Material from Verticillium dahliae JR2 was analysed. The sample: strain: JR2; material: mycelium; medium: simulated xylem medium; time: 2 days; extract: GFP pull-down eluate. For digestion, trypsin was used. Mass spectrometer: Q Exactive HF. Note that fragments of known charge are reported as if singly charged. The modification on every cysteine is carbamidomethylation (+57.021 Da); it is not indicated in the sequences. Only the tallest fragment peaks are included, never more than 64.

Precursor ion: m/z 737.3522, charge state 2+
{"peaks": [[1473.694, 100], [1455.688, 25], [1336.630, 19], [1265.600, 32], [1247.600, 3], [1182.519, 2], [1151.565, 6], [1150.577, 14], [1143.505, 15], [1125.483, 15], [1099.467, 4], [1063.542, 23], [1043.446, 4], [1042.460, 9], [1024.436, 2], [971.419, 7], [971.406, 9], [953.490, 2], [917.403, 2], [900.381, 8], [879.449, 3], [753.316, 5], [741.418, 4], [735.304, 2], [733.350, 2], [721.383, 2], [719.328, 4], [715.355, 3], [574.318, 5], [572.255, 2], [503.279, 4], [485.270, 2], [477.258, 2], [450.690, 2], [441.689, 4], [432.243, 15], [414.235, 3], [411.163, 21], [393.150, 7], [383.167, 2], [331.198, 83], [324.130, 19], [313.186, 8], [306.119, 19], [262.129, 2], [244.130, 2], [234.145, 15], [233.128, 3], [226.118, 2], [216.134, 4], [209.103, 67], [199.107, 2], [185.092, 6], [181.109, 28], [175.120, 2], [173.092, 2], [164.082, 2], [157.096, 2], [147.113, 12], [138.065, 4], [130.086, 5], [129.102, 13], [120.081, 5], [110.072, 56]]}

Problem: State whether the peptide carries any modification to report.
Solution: Modifications to report: none.

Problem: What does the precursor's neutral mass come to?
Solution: Applying (m/z − 1.00728) × 2 yields 1472.690 Da.

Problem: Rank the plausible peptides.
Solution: HADSPSGTFAATPSK
Assignment confidence: 0.99
Not ruled out: -

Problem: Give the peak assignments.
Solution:
* 110.072 = immonium H
* 120.081 = immonium F
* 129.102 = y1-H2O
* 130.086 = y1-NH3
* 147.113 = y1
* 157.096 = int(SP-CO)
* 173.092 = int(AT)
* 181.109 = a2
* 185.092 = int(SP)
* 199.107 = int(TP)
* 209.103 = b2
* 216.134 = y2-H2O
* 226.118 = int(AAT-H2O)
* 234.145 = y2
* 244.130 = int(AAT)
* 306.119 = b3-H2O
* 313.186 = y3-H2O
* 324.130 = b3
* 331.198 = y3
* 383.167 = a4
* 393.150 = b4-H2O
* 411.163 = b4
* 414.235 = y4-H2O
* 432.243 = y4
* 441.689 = b9-H2O^2+
* 450.690 = b9^2+
* 485.270 = y5-H2O
* 503.279 = y5
* 572.255 = b12^2+
* 574.318 = y6
* 721.383 = y7
* 735.304 = b8-H2O
* 753.316 = b8
* 879.449 = y9
* 900.381 = b9
* 971.419 = b10
* 1024.436 = b11-H2O
* 1042.460 = b11
* 1063.542 = y11
* 1125.483 = b12-H2O
* 1143.505 = b12
* 1150.577 = y12
* 1247.600 = y13-H2O
* 1265.600 = y13
* 1336.630 = y14
* 1473.694 = precursor

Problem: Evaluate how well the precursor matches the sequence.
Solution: Since the calculated m/z is 737.3521, the error works out to +0.2 ppm.

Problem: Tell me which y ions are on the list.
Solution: y1, y2, y3, y4, y5, y6, y7, y9, y11, y12, y13 and y14.